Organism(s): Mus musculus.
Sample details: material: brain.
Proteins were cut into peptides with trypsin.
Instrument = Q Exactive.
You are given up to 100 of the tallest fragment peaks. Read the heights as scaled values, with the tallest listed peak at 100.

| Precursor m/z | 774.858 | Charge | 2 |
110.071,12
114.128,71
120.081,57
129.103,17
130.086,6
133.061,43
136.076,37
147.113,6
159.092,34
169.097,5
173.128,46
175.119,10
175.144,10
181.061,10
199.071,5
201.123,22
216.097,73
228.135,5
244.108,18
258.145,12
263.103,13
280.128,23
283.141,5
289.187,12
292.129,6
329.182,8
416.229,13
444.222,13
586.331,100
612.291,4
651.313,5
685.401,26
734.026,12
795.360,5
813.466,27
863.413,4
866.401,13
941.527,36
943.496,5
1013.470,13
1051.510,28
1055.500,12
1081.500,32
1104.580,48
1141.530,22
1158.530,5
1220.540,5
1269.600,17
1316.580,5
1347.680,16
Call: SQLDDVHAFQQFN 99%
PTMs: none
Calculated mass: 1547.7005 Da
Intensity explained: 30%
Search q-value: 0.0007
Protein: Spectrin alpha chain, erythrocytic 1 (Spta1, P08032)
Residues: 1918-1930
Precursor neutral mass: 1547.701 Da
Ions assigned: {"133.061": "y1", "280.128": "y2", "1220.540": "y10", "216.097": "b2", "329.182": "b3", "795.360": "b7", "866.401": "b8", "1013.470": "b9", "1141.530": "b10", "1269.600": "b11", "263.103": "y2-NH3", "1316.580": "y11-NH3", "199.071": "b2-NH3", "110.071": "H immonium", "120.081": "F immonium"}